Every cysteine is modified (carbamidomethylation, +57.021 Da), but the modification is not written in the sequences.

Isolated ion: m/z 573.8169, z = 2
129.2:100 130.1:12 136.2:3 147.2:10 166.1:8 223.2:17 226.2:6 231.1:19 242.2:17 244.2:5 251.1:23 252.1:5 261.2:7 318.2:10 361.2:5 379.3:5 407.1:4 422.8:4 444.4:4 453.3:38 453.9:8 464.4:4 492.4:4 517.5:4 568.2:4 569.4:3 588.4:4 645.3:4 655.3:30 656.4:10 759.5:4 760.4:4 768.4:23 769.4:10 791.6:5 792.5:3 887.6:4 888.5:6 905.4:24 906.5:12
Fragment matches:
147.2  y1 +K
261.2  y2 +N
318.2  y3 +G
568.2  y5 +SY
655.3  y6 +S
768.4  y7 +L
905.4  y8 +H
453.3  y8^2
517.5  y9^2 +K
242.2  b2 +IK
379.3  b3 +H
492.4  b4 +L
129.2  y1-H2O
244.2  y2-NH3
887.6  y8-H2O
888.5  y8-NH3
361.2  b3-H2O
464.4  a4
136.2  immonium Y
656.4  y6 iso1
769.4  y7 iso1
906.5  y8 iso1
Peptide matches:
- IKHLSSYGNK - 0.99
Theoretical neutral mass: 1145.6193 Da
Precursor error: -0.1 ppm
Intensity explained: 71%
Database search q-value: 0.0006
Order not shown by the fragments: S6-Y7

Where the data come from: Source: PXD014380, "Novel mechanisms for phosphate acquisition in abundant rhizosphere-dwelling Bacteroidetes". Species of origin: Flavobacterium sp. 316. Sample details: strain: DSM2064 (UW101); treatment: phosphate deplete; dose: 50 µM KH2PO4; medium: Minimal A medium with glucose. The protease here was trypsin. Source instrument: Orbitrap Fusion ETD. Low-resolution MS/MS; allow 0.5 m/z on fragment masses.